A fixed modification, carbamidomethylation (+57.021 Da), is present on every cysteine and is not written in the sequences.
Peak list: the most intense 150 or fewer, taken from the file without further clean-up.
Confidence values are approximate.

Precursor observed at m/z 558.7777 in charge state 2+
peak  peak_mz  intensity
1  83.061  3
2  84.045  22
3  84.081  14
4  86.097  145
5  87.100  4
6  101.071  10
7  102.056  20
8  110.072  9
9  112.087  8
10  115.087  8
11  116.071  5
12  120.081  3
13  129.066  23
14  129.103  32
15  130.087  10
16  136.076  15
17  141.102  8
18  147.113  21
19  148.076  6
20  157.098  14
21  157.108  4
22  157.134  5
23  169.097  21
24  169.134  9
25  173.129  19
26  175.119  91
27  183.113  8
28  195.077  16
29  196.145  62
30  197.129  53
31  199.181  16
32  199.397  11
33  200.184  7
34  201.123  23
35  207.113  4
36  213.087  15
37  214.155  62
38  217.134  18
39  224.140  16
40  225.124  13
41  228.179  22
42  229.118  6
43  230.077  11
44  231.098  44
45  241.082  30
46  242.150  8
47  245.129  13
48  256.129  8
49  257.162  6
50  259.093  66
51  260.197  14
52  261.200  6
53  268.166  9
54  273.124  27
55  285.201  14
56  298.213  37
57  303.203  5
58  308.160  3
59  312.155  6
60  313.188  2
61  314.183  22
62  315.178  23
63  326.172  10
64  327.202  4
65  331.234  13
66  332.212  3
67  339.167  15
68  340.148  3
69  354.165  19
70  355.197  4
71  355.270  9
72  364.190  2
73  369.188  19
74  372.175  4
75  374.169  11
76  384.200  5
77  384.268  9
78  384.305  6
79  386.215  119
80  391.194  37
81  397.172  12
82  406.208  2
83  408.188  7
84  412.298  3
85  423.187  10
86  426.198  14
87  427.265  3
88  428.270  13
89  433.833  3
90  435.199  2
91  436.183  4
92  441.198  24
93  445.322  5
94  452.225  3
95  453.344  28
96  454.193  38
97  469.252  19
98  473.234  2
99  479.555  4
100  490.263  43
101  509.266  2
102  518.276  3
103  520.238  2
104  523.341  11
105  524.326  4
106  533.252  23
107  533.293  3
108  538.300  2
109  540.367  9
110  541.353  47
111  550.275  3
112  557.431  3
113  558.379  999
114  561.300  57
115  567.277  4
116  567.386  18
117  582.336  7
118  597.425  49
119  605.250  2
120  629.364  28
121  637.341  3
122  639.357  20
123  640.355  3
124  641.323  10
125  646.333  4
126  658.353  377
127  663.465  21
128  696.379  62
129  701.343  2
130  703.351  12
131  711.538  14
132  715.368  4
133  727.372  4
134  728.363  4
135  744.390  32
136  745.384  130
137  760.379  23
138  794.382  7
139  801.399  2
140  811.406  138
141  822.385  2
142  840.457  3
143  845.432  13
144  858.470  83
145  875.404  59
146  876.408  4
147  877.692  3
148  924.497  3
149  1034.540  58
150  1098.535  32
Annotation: E-18 immonium = 84.045, L/I immonium = 86.097, L/I immonium M+1 = 87.100, a1 = 102.056, R-17 immonium = 112.087, y1-18 = 157.108, y1 = 175.119, a2 = 231.098, b2-18 = 241.082, internal SPA = 256.129, b2 = 259.093, internal PAV = 268.166, b3-18 = 354.165, internal SPAV = 355.197, y7-18^2 = 364.190, b3 = 372.175, y3-17 = 374.169, y3 = 391.194, b4-18 = 441.198, y4-17 = 473.234, y4 = 490.263, y5 = 561.300, y6-17 = 641.323, y6 = 658.353, y7-18 = 727.372, y7-17 = 728.363, y7 = 745.384, y8-18 = 840.457, y8 = 858.470
Putative peptide: EELSPAVSER - strong
Elemental formula: C46H77N13O19 | Precursor mass error: -4.5 ppm | Intensity explained: 30% | Bonds covered: 7 of 9 | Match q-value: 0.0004 | Residues whose order the peaks leave open: S8-E9

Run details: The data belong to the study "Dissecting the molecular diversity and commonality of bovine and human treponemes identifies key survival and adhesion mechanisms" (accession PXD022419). Sample conditions: organism: Treponema phagedenis; material: cell pellet. Cleavage enzyme: trypsin. The data come from Q Exactive.